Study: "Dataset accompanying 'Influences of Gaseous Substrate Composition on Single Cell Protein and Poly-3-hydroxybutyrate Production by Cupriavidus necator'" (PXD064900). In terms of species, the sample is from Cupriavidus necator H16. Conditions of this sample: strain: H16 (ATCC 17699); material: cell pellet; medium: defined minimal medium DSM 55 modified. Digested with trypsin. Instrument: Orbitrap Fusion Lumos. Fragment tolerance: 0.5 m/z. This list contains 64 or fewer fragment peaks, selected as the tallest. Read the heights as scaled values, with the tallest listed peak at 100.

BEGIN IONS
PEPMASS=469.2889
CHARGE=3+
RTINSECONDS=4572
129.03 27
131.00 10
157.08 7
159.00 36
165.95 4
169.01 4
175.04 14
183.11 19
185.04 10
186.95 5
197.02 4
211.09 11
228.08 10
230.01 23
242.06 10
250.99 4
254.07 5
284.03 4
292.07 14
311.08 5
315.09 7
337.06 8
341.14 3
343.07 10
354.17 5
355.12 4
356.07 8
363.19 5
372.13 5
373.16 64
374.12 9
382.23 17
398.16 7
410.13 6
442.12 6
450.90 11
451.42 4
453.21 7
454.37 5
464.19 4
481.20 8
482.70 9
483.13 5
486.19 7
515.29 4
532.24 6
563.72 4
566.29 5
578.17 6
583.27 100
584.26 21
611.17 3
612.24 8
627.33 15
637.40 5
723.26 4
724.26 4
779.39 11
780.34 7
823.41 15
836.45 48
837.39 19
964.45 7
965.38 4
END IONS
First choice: TGAIVKGPVPLPTR (0.99)
Mods: none
Molecular formula: C64H112N18O17
Calculated mass: 1404.8453 Da
Cleavages seen: 11 of 13
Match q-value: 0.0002
Protein match: Small ribosomal subunit protein uS10 (rpsJ, Q0K613)
Species: Cupriavidus necator
Neutral mass: 1404.845 Da
Order not fixed by the main ion series: T1-G2, P12-T13
Identified fragments:
y1 175.04
y3 373.16
y4 486.19
y5 583.27
y5²⁺ 292.07
y7 779.39
y8 836.45
y9 964.45
y9²⁺ 482.70
y10²⁺ 532.24
b2 159.00
b3 230.01
b4 343.07
b5 442.12
b7 627.33
b8 724.26
b9 823.41
y1-H2O 157.08
y3-NH3 356.07
a2 131.00
a4 315.09
y3 13C 374.12
y5 13C 584.26
y7 13C 780.34
y8 13C 837.39
y9 13C 965.38